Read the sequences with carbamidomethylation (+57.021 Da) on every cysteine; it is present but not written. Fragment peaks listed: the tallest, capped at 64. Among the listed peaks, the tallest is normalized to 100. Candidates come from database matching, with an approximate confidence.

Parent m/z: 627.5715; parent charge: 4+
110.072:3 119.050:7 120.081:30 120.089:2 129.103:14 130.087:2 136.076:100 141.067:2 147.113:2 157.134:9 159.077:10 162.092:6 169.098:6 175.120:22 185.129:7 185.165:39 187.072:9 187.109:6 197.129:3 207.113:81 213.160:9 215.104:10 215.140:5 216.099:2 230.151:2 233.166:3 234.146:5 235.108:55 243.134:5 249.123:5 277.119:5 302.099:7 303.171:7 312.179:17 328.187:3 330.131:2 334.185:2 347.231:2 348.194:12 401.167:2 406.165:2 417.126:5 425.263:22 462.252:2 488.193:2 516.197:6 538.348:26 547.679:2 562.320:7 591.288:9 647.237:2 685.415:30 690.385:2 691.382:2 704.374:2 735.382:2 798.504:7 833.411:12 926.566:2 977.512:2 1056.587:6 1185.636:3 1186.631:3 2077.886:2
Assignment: YALVDADDVMTKEEQIFLLHR picked at isotope +1
Certainty: moderate, 80%
Runners-up: YALVDADDVMTKEEQ[Deamidated]IFLLHR [very weak, 5%]
Organism: Homo sapiens
Measured neutral mass: 2506.257 Da (M+1 peak)
Peak assignments (first sequence): 175.120 is y1 | 312.179 is y2 | 425.263 is y3 | 538.348 is y4 | 685.415 is y5 | 798.504 is y6 | 926.566 is y7 | 235.108 is b2 | 348.194 is b3 | 207.113 is a2 | 157.134 is internal AL-CO | 159.077 is internal DA-CO | 185.129 is internal AL | 185.165 is internal LV-CO | 187.072 is internal DA | 187.109 is internal VD-CO | 213.160 is internal LV | 215.104 is internal VD | 230.151 is internal TK | 302.099 is internal DAD | 328.187 is internal LVD | 330.131 is internal DDV | 401.167 is internal VDAD | 417.126 is internal DADD | 110.072 is imm(H) | 120.081 is imm(F) | 136.076 is imm(Y)

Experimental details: Sampled organism(s): Homo sapiens. The fragmentation method was HCD.